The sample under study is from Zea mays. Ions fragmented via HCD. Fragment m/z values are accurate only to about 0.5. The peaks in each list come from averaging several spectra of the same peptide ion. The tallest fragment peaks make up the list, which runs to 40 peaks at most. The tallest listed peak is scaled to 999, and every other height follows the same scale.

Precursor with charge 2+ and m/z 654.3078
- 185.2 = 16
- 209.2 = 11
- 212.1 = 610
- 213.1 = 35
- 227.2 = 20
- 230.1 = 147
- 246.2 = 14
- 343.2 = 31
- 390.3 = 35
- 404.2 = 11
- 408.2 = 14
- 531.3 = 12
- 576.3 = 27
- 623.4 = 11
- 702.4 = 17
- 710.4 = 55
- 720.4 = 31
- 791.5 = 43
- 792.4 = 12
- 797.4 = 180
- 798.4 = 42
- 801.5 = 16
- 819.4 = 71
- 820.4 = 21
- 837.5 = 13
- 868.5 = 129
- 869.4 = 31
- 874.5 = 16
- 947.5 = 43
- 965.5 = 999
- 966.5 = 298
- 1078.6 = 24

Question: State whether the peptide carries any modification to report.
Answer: Yes, the peptide bears carbamidomethylation on C8 and carbamidomethylation on C9.

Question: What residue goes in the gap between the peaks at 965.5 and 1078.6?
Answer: Peak-to-peak difference 113.1; matches leucine or isoleucine (L/I), residue mass 113.1.

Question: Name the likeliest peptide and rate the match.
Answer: ASALPASC(cam)C(cam)SGVK
Probability correct: 99%
Close rivals: -

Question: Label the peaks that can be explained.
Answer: 246.2 = y2+ +VK, 390.3 = y4+ +SG, 710.4 = y6+ +C(cam)C(cam), 797.4 = y7+ +S, 868.5 = y8+ +A, 965.5 = y9+ +P, 1078.6 = y10+ +L, 230.1 = b3+ +ASA, 343.2 = b4+ +L, 947.5 = y9-H2O+, 212.1 = b3-H2O+, 798.4 = y7+ isotope, 869.4 = y8+ isotope, 966.5 = y9+ isotope

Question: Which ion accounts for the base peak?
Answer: The m/z 965.5 peak is y9+, meaning the last 9 residues (PASCCSGVK), charge 1+.